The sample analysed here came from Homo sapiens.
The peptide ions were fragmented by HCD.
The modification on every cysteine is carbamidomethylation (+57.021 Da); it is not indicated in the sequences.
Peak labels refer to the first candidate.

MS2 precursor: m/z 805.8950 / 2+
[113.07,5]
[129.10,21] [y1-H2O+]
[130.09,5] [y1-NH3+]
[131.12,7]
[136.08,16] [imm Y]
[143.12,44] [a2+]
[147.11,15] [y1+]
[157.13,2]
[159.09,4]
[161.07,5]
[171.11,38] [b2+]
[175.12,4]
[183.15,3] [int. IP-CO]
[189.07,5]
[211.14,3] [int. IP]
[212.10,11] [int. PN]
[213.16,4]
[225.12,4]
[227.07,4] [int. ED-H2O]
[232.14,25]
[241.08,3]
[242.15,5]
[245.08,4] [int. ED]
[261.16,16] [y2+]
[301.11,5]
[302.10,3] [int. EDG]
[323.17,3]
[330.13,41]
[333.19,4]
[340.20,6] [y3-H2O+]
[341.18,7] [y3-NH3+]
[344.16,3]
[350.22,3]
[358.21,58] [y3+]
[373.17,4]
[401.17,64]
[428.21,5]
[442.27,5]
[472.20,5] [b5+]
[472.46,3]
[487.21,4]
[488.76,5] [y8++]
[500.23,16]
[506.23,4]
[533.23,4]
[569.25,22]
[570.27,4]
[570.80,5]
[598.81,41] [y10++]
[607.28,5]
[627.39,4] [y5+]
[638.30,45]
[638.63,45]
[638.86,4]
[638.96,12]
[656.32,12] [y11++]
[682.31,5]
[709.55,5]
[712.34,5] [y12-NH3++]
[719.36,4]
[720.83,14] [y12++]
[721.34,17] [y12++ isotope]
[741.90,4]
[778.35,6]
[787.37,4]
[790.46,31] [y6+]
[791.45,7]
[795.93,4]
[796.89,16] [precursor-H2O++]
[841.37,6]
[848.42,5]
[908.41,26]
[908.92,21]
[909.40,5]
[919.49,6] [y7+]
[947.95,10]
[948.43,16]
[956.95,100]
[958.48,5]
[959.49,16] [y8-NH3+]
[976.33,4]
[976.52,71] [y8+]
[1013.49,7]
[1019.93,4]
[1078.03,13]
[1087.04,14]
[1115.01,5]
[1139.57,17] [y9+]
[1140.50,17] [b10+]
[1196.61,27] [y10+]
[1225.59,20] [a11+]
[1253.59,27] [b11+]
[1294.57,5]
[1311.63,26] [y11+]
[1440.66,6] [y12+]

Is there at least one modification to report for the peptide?
No, nothing to report.

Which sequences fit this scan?
GLEDGYGEYRIPNK
Est. probability: 0.99

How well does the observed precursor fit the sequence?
+1.1 ppm, based on a calculated m/z of 805.8941.

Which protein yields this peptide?
Alsin (ALS2, Q96Q42), residues 1079 to 1092.

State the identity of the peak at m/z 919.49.
m/z 919.49 represents y7+, namely the last 7 residues (EYRIPNK), charge 1+.

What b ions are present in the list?
b2, b5, b10 and b11.